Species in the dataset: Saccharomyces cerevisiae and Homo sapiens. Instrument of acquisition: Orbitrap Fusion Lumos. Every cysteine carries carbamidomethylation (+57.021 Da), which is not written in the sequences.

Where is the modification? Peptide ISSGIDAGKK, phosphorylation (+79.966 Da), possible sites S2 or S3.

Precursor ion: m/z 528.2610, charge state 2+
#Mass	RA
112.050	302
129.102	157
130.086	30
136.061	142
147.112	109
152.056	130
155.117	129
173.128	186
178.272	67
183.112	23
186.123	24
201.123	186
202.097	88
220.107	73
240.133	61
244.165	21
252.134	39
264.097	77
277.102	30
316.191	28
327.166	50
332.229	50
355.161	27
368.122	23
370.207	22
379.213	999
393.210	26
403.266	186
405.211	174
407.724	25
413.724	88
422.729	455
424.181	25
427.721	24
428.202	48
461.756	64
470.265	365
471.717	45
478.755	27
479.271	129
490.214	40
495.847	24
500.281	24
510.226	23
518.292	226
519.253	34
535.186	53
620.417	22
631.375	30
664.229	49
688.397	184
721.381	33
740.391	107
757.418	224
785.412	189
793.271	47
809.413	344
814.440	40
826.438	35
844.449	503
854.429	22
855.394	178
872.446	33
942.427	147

The ions b_2 at 201.123, y_8 2+ at 428.202 and y_8 at 855.394 fit S3 and not S2. The modification lies on S3, hence ISS(ph)GIDAGKK.

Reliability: 99%
Assignments: y_8-H3PO4 2+ (379.213); y_9-H3PO4 (844.449); y_9-H3PO4 2+ (422.729); y_5 (518.292); y_8-H3PO4 (757.418); b_2 (201.123); a_2 (173.128); y_4 (403.266); y_7 (688.397); y_8 (855.394); y_1-H2O (129.102); y_9 (942.427); prec-H3PO4 2+ (479.271); y_1 (147.112); y_3 (332.229); b_4-H3PO4 (327.166); y_8 2+ (428.202); y_9 2+ (471.717); prec-H2O 2+ (519.253); y_1-NH3 (130.086); y_6 (631.375); y_6 2+ (316.191); int. GK (186.123); y_5-H2O (500.281); b_2-H2O (183.112); b_3 (368.122)